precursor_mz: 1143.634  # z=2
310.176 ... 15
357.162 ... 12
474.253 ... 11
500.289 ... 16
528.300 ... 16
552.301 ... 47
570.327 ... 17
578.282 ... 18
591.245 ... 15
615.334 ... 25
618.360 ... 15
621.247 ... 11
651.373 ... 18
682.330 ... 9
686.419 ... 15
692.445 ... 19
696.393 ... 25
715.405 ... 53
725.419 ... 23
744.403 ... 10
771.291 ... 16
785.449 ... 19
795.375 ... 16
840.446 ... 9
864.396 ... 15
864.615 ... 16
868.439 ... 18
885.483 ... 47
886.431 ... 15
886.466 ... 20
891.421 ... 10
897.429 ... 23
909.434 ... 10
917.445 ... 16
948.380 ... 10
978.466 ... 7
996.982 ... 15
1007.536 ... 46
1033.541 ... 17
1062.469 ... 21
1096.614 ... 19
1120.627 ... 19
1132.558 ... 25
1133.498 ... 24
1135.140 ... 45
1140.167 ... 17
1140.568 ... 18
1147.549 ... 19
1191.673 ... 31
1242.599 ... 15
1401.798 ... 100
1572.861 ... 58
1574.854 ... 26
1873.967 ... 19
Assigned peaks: y2 (310.176); b5 (528.300); y4 (552.301); b6 (615.334); b7-H2O (696.393); b9-NH3 (868.439); b9 (885.483); y8 (1007.536); y9 (1120.627); parent-NH3++ (1135.140); y10 (1191.673); y12 (1401.798); y14 (1572.861); y17 (1873.967)
Candidate peptides: {"VTLVDSVGNPIAILNDIEIYK": "almost certain, 99%"}
Chemical formula: C104H172N24O33
Theoretical neutral mass: 2285.2519 Da
Matched intensity: 43%
Cleavages seen: 10 of 20
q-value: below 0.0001
Precursor neutral mass: 2285.253 Da
Residues whose order the peaks leave open: V1-V4, G8-N9, P10-I11, L14-I17, E18-I19, Y20-K21

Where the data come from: The biological source of the sample is Arabidopsis thaliana. Sample details: extract: IgG bead affinity purification, in-gel tryptic digest. Cleaved with trypsin. Spectra from maXis.